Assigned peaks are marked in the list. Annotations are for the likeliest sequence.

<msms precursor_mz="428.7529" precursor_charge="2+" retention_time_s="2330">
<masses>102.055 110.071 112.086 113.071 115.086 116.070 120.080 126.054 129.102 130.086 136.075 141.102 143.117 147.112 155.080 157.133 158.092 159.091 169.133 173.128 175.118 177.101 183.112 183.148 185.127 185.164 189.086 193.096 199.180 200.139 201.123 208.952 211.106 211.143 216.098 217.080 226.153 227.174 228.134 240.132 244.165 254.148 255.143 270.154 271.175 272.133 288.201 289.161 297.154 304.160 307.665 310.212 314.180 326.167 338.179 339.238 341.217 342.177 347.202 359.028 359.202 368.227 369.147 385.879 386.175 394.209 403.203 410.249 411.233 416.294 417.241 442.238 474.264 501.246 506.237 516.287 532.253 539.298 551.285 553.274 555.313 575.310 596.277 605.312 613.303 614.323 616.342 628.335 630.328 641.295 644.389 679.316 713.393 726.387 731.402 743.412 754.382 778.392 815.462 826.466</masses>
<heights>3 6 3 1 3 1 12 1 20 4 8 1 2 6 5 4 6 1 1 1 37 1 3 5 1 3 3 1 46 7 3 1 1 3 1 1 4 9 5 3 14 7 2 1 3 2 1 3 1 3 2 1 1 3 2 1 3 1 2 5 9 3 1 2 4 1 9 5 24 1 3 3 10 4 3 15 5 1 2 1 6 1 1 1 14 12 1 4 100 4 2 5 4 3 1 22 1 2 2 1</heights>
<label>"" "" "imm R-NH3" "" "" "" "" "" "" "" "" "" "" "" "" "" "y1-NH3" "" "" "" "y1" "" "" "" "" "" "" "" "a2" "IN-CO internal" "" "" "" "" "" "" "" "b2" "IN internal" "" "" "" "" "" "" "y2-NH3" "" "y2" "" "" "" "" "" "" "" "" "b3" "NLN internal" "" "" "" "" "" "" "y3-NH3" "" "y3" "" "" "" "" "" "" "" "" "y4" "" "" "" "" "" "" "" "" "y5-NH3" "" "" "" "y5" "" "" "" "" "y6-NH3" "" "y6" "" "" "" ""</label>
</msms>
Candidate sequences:
#1 IINLNNR - firm
Modified residues: none | Calculated mass: 855.4926 Da | Bonds covered: 6 of 6 | Source protein: Acetolactate synthase (VC_2483, Q9KP90) | Protein positions: 471-477 | Order not fixed by the main ion series: none

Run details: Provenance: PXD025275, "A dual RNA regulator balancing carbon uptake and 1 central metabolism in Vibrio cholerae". The sample under study is from Vibrio cholerae O1 biovar El Tor str. N16961. Digestion was done with trypsin. The spectra come from Q Exactive Plus, and fragmentation was by HCD.